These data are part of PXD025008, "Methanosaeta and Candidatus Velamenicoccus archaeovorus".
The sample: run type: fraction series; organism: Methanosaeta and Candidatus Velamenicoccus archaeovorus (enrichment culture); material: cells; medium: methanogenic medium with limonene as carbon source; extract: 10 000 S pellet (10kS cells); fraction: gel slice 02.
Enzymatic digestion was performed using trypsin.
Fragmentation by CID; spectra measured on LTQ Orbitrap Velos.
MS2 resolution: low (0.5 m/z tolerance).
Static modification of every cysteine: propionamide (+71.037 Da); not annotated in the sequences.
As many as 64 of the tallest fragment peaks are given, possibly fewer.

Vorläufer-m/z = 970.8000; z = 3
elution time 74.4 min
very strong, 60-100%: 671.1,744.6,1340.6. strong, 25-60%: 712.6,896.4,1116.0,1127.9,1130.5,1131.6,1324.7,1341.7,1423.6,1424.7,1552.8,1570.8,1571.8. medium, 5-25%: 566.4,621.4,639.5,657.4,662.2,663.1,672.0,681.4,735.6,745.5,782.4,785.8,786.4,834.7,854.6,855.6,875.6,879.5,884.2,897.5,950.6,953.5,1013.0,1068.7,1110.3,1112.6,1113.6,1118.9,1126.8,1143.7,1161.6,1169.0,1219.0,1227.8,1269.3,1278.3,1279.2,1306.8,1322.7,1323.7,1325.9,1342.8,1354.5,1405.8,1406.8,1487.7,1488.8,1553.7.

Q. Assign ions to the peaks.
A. 1340.6 (y12+), 671.1 (y12++), 744.6 (y13++), 1341.7 (y12+ isotope), 896.4 (y8+), 1423.6 (b13+), 1130.5 (y10+), 1570.8 (b14+), 1571.8 (b14+ isotope), 1127.9 (y20++), 712.6 (b13++), 1116.0 (b20++), 1424.7 (b13+ isotope), 1324.7 (b12+), 1131.6 (y10+ isotope), 1487.7 (y13+), 1269.3 (y23-H2O++), 1161.6 (b11+), 1323.7 (y12-NH3+), 1278.3 (y23++), 897.5 (y8+ isotope), 875.6 (y15++), 1488.8 (y13+ isotope), 657.4 (b6+), 681.4 (y6+), 834.7 (b15++), 782.4 (y7+), 1227.8 (y22++), 1112.6 (y10-H2O+), 1013.0 (y18++), 566.4 (y5+)

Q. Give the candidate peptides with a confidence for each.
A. ELITTVNDSGMYVFPIYANTDFQSGK
How sure: 99%

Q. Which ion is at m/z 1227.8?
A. The identity of the m/z 1227.8 peak is y22++: the last 22 residues (TVNDSGMYVFPIYANTDFQSGK), charge 2+.

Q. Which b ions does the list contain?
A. b6, b11, b12, b13, b14, b15 and b20.

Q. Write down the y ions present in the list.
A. y5, y6, y7, y8, y10, y12, y13, y15, y18, y20, y22 and y23.

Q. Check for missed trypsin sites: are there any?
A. Missed sites: 0.